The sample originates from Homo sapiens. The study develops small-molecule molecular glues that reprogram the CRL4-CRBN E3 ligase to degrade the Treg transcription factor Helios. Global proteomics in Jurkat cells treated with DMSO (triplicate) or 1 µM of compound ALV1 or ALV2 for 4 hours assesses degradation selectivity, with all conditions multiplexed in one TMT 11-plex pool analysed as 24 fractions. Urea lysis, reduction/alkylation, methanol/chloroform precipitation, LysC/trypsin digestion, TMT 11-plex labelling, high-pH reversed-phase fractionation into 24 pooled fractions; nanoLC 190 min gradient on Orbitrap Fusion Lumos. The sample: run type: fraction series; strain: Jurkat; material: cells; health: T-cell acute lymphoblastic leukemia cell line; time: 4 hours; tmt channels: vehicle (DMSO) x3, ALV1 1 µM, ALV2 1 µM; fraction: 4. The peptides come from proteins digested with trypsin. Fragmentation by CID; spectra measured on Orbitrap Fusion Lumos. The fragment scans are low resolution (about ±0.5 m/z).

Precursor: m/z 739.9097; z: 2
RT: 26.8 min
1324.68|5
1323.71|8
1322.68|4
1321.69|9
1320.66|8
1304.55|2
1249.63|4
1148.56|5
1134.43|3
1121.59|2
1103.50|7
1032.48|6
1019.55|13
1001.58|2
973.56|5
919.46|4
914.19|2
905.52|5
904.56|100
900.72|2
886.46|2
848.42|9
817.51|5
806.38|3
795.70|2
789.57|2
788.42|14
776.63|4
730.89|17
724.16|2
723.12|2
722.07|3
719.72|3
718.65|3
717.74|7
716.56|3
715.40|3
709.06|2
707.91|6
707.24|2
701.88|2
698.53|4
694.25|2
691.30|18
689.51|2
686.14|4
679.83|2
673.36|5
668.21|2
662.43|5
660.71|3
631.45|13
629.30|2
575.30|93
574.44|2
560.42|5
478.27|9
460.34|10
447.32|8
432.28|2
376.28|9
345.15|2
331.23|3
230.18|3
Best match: (+229.16)-TEN(+0.98)SGEALAK(+229.16) 0.99
Molecular formula: C57[13C]8H109N13[15N]2O23
Monoisotopic mass: 1477.8030 Da
Error: +1.3 ppm
Matched intensity: 68%
Cleavages seen: 8 of 9
Source protein: Thymocyte nuclear protein 1 (THYN1, Q9P016)
Residues: 25-34
Species: Homo sapiens
Neutral mass: 1477.805 Da
Ion assignments: {"376.28": "y1", "447.32": "y2", "560.42": "y3", "631.45": "y4", "817.51": "y6", "904.56": "y7", "1019.55": "y8", "1148.56": "y9", "331.23": "b1", "460.34": "b2", "575.30": "b3", "662.43": "b4", "848.42": "b6", "919.46": "b7", "1032.48": "b8", "1103.50": "b9", "886.46": "y7-18", "1001.58": "y8-18", "432.28": "a2", "691.30": "a5", "730.89": "precursor-18^2", "905.52": "y7 isotope"}